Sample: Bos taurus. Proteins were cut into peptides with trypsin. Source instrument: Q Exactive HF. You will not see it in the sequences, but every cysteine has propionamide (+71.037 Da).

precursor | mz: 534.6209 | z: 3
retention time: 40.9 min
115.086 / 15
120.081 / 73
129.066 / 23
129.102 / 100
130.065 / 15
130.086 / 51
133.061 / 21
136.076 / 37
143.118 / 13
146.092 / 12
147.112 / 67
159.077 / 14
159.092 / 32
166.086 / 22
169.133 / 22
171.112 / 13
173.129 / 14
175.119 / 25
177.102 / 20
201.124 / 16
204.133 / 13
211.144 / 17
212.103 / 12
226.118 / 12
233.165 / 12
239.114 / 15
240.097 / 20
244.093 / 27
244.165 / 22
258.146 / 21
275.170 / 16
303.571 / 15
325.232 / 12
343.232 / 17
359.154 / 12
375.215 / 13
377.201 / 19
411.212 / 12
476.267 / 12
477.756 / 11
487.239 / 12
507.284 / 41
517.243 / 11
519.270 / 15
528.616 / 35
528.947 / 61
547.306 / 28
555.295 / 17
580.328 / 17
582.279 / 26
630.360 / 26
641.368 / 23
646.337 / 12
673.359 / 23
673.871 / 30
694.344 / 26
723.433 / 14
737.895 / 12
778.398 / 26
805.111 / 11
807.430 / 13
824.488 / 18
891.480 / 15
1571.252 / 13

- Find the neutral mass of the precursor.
  A neutral mass of 1600.841 Da follows from (m/z − 1.00728) × 3.

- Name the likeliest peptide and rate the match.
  {"QQWRPVLM(ox)AVTEK": 0.99}

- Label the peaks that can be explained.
  147.112 y1; 377.201 y3; 476.267 y4; 547.306 y5; 694.344 y6; 807.430 y7; 580.328 y10^2+; 673.359 y11^2+; 129.102 y1-18; 130.086 y1-17; 258.146 y2-18; 641.368 y11-64^2+; 239.114 b2-18; 240.097 b2-17; 582.279 b4-17; 778.398 b6-17; 891.480 b7-17; 519.270 b8-18^2+; 528.616 parent-18^3+; 528.947 parent-17^3+; 159.092 immonium W

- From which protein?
  Beta-2-syntrophin (SNTB2, F6QN89), residues 371 to 383.

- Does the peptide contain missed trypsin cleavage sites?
  The peptide contains none.